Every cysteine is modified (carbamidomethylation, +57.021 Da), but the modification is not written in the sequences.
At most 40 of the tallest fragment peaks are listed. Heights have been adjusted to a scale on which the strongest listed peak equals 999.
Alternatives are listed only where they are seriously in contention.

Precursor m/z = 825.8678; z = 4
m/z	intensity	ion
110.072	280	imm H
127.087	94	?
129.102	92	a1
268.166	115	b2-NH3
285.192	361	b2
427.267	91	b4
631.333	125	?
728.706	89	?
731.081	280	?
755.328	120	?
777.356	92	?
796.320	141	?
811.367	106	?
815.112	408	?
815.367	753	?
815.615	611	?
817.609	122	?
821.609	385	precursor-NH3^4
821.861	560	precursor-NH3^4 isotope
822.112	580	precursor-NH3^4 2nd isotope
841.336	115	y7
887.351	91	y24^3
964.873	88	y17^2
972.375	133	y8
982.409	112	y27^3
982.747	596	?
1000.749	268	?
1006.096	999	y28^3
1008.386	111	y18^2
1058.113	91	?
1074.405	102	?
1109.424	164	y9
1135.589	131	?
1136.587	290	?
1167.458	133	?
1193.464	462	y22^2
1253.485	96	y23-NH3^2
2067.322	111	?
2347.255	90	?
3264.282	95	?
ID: (carb)-LKAALTHHPAAMSNGNMNTMGHMMEMMGSR (0.90)
Elemental formula: C132H218N44O41S7; Monoisotopic mass: 3299.4371 Da; Backbone bonds with an ion: 10 of 29; Observed mass: 3299.442 Da; Order not shown by the fragments: L1-K2, L5-T6, P9-M12, N14-G21, M24-R30

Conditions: In terms of species, the sample is from Homo sapiens. Recorded for this sample: strain: U2OS; material: cells; method: Q Exactive HF; fraction: F6. The protease here was trypsin. The data were collected using HCD fragmentation.